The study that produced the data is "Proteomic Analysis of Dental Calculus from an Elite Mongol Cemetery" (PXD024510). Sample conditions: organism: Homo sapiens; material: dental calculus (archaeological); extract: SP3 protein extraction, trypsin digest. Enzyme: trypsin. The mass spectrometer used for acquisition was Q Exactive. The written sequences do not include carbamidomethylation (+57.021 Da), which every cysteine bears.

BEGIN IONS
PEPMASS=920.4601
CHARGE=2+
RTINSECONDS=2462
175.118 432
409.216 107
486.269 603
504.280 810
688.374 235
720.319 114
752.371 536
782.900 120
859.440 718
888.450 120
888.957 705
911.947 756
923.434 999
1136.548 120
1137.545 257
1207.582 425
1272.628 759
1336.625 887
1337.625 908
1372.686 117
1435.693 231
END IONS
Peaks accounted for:
| m/z | ion |
|---|---|
| 175.118 | y1 +R |
| 409.216 | y3 +AY |
| 752.371 | y6 +PM[+15.9949]V |
| 923.434 | y8 +GN |
| 1136.548 | y10 +NV |
| 1207.582 | y11 +A |
| 1336.625 | y12 +E |
| 1435.693 | y13 +V |
| 504.280 | b4 |
| 688.374 | y6-CH4SO |
| 859.440 | y8-CH4SO |
| 1272.628 | y12-CH4SO |
| 486.269 | b4-H2O |
| 888.450 | precursor-CH4SO++ |
| 1337.625 | y12 isotope |
Likeliest peptide: EFKVEANVGNPM[+15.9949]VAYR
Confidence in the match: 0.99
PTMs: oxidation on M12; Formula: C81H126N22O25S; Theoretical neutral mass: 1838.8985 Da; Precursor mass error: +3.9 ppm; Matched intensity: 79%; Cleavages seen: 8 of 15; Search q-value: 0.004; Stretches of unproven order: E1-K3, N7-V8, G9-N10, P11-V13, A14-Y15